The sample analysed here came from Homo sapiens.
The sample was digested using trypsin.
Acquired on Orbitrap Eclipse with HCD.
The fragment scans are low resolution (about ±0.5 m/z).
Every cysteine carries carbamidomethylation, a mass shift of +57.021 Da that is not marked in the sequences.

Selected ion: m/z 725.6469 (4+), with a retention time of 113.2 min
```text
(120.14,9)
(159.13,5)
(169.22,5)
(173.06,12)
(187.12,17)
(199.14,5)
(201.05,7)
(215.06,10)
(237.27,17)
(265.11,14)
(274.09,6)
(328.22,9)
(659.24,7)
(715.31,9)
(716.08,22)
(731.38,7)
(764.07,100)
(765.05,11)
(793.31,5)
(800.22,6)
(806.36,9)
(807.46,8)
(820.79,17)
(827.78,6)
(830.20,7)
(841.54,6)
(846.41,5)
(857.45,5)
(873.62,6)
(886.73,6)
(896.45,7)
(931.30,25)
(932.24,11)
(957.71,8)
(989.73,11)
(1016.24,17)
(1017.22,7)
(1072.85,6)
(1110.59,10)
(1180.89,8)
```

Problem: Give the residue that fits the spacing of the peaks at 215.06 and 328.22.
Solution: The residue mass of leucine or isoleucine (L/I) is 113.08, which matches the gap of 113.16.

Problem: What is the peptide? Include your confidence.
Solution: TLLLVSELGLDSEVLPVRGDHPAAQNR (confidence 0.99)

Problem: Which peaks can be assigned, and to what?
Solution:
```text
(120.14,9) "?"
(159.13,5) "?"
(169.22,5) "?"
(173.06,12) "?"
(187.12,17) "a2+"
(199.14,5) "?"
(201.05,7) "?"
(215.06,10) "b2+"
(237.27,17) "?"
(265.11,14) "?"
(274.09,6) "?"
(328.22,9) "b3+"
(659.24,7) "?"
(715.31,9) "?"
(716.08,22) "y13++"
(731.38,7) "?"
(764.07,100) "?"
(765.05,11) "?"
(793.31,5) "y7+"
(800.22,6) "?"
(806.36,9) "?"
(807.46,8) "?"
(820.79,17) "y23+++ or y15-H2O++"
(827.78,6) "?"
(830.20,7) "y15++"
(841.54,6) "a8+"
(846.41,5) "?"
(857.45,5) "?"
(873.62,6) "y16++"
(886.73,6) "?"
(896.45,7) "?"
(931.30,25) "y17++"
(932.24,11) "?"
(957.71,8) "?"
(989.73,11) "?"
(1016.24,17) "y19++"
(1017.22,7) "?"
(1072.85,6) "y20++"
(1110.59,10) "?"
(1180.89,8) "y22++"
```

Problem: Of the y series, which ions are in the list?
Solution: y7, y13, y15, y16, y17, y19, y20 and y22.